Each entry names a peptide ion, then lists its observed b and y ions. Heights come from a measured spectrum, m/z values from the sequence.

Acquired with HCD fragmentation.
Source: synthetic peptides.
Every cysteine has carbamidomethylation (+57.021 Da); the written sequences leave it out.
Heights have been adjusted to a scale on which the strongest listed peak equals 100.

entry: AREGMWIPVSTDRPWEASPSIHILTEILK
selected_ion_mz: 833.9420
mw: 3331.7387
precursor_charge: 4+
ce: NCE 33
masses: [147.1128,187.1441,260.1969,366.1683,373.2809,422.7104,471.2367,483.8028,540.3448,545.2501,603.3712,632.3872,716.4553,731.3293,750.3748,829.5393,830.4515,835.4095,844.4134,910.7989,944.4814,956.4622,966.5983,987.4956,991.9807,1035.4967,1127.5391,1184.0812,1245.1736,1252.6106]
heights: [70,6,44,21,12,7,12,88,9,12,20,25,72,76,22,58,36,100,68,23,24,21,40,36,15,35,39,65,24,15]
assignment: ["y1","y3++","y2","b6++","y3","b7++","b8++","y8++","y9++","b5","y5","y11++","y6","b6","b13++","y7","y22+++","b22+++","b7","b24+++","b25+++","b16++","y8","b26+++","b17++","b18++","b20++","b21++","y22++","b22++"]

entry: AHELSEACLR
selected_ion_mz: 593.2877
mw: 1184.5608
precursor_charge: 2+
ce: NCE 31
masses: [175.1190,209.1033,288.2030,338.1459,448.2337,451.2299,519.2708,538.2620,557.7691,648.3134,667.3046,735.3454,738.3417,848.4294,898.3723,977.4720,1011.4564,1114.5310]
heights: [9,100,2,48,3,7,14,2,44,7,2,36,2,56,1,100,1,1]
assignment: ["y1","b2","y2","b3","y3","b4","y4","b5","y9++","y5","b6","y6","b7","y7","b8","y8","b9","y9"]

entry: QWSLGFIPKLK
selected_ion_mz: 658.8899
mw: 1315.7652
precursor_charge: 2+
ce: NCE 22
masses: [147.1128,260.1969,315.1452,402.1772,458.3049,485.3446,501.8210,515.2612,585.8372,594.8606,598.4286,719.3511,745.4971,802.5186,832.4352,915.6026,1002.6346,1170.6670]
heights: [17,13,63,18,3,100,15,14,11,13,27,4,20,92,21,26,95,9]
assignment: ["y1","y2","b2","b3","y8++","y4","y9++","b4","b10++","y10++","y5","b6","y6","y7","b7","y8","y9","b10"]

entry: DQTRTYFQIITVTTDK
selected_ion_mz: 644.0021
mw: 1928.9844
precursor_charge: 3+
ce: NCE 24
masses: [147.1128,244.0928,262.1397,332.6792,345.1405,363.1874,383.1799,389.2213,445.7633,456.7141,464.2351,509.7926,520.7434,563.3035,577.2855,583.3268,602.2892,633.8275,664.3512,684.3513,765.3526,777.4352,784.4094,793.4329,843.9567,890.5193,912.4210,1018.5779,1040.4796,1153.5636,1165.6464,1266.6477]
heights: [5,9,3,2,1,7,4,12,4,14,18,3,70,35,48,3,4,9,100,9,21,92,1,3,18,39,20,7,49,25,1,1]
assignment: ["y1","b2","y2","y6++","b3","y3","b6++","y7++","y8++","b7++","y4","y9++","b8++","y5","b9++","y10++","b5","b10++","y6","b11++","b6","y7","b13++","y13++","y14++","y8","b7","y9","b8","b9","y10","b10"]

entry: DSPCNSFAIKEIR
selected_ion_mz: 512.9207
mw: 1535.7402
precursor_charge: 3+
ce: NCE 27
masses: [175.1190,203.0663,273.1739,288.2030,329.7159,365.2345,417.2456,438.7687,482.2847,539.3062,545.3406,619.3215,658.4246,667.8479,711.3639,729.4617,876.5302,963.5622,1077.6051,1237.6357]
heights: [2,17,2,9,2,2,5,2,4,15,7,34,3,100,1,4,2,2,4,1]
assignment: ["y1","b2","y4++","y2","y5++","y6++","y3","y7++","y8++","y9++","y4","y10++","y5","y11++","y12++","y6","y7","y8","y9","y10"]

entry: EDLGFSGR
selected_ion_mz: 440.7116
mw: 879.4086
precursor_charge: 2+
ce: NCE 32
masses: [175.1190,232.1404,233.6241,245.0768,318.6768,319.1725,358.1609,415.1823,466.2408,523.2623,636.3464,751.3734]
heights: [7,7,1,18,1,41,1,1,30,100,25,6]
assignment: ["y1","y2","y4++","b2","y6++","y3","b3","b4","y4","y5","y6","y7"]

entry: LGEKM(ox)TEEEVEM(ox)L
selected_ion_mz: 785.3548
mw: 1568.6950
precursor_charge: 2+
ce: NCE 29
masses: [132.1019,171.1128,279.1373,300.1554,403.1917,408.1799,428.2504,467.7130,507.2483,532.2343,575.2858,581.7684,636.2909,646.2897,676.3334,719.8074,765.3335,805.3760,934.4186,1063.4612,1162.5297,1291.5723,1438.6077]
heights: [3,5,100,6,2,30,7,8,9,52,10,27,3,30,9,14,2,17,21,49,44,34,2]
assignment: ["y1","b2","y2","b3","b7++","y3","b4","b8++","y4","b9++","b5","b10++","y5","b11++","b6","b12++","y6","b7","b8","b9","b10","b11","b12"]

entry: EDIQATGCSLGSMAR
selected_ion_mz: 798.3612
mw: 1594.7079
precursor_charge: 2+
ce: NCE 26
masses: [175.1190,245.0768,246.1561,358.1609,377.1966,464.2286,486.2195,521.2501,557.2566,619.7844,634.3341,658.3043,676.3265,721.3661,875.3564,881.3968,938.4183,1039.4659,1075.4724,1110.5031,1238.5616]
heights: [7,27,9,17,10,11,14,37,23,19,12,10,11,22,3,22,85,100,2,88,25]
assignment: ["y1","b2","y2","b3","y3","y4","b4","y5","b5","y12++","y6","b6","y13++","y7","b8","y8","y9","y10","b10","y11","y12"]

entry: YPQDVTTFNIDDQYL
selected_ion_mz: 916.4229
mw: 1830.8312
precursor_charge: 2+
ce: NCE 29
masses: [132.1019,295.1652,504.2089,603.2773,704.3250,805.3727,952.4411,1066.4840,1179.5681,1294.5950,1409.6219,1537.6805]
heights: [22,100,22,66,34,24,42,78,38,24,30,31]
assignment: ["y1","y2","b4","b5","b6","b7","b8","b9","b10","b11","b12","b13"]

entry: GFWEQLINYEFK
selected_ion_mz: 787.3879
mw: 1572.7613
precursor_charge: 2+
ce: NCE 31
masses: [147.1128,205.0972,294.1812,391.1765,423.2238,520.2191,586.2871,700.3301,761.3617,813.4141,926.4982,1054.5568,1183.5994]
heights: [79,14,58,43,21,22,38,85,18,100,82,77,75]
assignment: ["y1","b2","y2","b3","y3","b4","y4","y5","b6","y6","y7","y8","y9"]

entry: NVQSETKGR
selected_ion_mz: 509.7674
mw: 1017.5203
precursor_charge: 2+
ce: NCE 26
masses: [175.1190,214.1186,232.1404,342.1772,360.2354,403.2118,452.7460,461.2831,590.3256,677.3577,805.4163]
heights: [43,33,17,39,10,68,46,16,26,100,97]
assignment: ["y1","b2","y2","b3","y3","y7++","y8++","y4","y5","y6","y7"]